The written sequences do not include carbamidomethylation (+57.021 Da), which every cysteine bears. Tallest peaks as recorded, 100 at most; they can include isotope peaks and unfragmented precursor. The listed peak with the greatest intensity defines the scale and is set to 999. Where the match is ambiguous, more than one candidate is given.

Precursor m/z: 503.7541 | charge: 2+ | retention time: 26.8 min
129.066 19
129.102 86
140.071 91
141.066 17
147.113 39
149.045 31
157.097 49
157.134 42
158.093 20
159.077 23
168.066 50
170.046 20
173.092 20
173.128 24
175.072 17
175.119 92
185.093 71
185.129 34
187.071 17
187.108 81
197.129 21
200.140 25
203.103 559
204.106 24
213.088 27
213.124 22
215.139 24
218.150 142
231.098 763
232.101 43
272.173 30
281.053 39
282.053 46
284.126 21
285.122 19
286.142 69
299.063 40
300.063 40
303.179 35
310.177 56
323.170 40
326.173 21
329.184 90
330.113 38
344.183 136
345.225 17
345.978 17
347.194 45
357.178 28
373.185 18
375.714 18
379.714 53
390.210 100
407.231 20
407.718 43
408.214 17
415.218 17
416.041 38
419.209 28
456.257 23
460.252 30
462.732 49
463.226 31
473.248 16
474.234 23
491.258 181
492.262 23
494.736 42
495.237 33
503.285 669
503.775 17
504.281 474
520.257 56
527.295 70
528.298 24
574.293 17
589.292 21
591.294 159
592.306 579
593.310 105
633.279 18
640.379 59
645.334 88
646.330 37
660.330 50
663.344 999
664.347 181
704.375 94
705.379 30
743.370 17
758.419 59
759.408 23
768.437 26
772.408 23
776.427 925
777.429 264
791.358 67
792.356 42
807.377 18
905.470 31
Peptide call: SSQIATM[Oxidation]PR
Conf.: 0.90
Competing matches: none in contention
PTMs: oxidation on M7
Chemical formula: C40H71N13O15S
Precursor error: +2.3 ppm
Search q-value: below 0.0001
From protein: ESX-5 secretion system ATPase EccB5 (eccB5, P9WNQ9)
Measured neutral mass: 1005.494 Da
Order not fixed by the main ion series: none
Matched peaks:
mz,ion
158.093,y1-NH3
175.072,b2
175.119,y1
272.173,y2
285.122,b3-H2O
344.183,y6-NH3 2+
407.718,y7-H2O 2+
419.209,y3
456.257,y4-CH4SO
520.257,y4
527.295,y5-CH4SO
528.298,y5-CH4SO iso1
591.294,y5
640.379,y6-CH4SO
704.375,y6
705.379,y6 iso1
768.437,y7-CH4SO
Probable second peptide in the scan: TEIATTSGAR (2+), giving b2 231.098, y3 303.179, y4 390.210, b4 415.218, y5 491.258, y6 592.306, y7 663.344, y8 776.427, y9 905.470

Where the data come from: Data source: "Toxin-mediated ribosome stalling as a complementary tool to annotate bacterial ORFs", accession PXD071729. The sample was prepared from Mycobacterium tuberculosis H37Rv. Proteolysis was carried out with trypsin. For these measurements the instrument was Orbitrap Eclipse.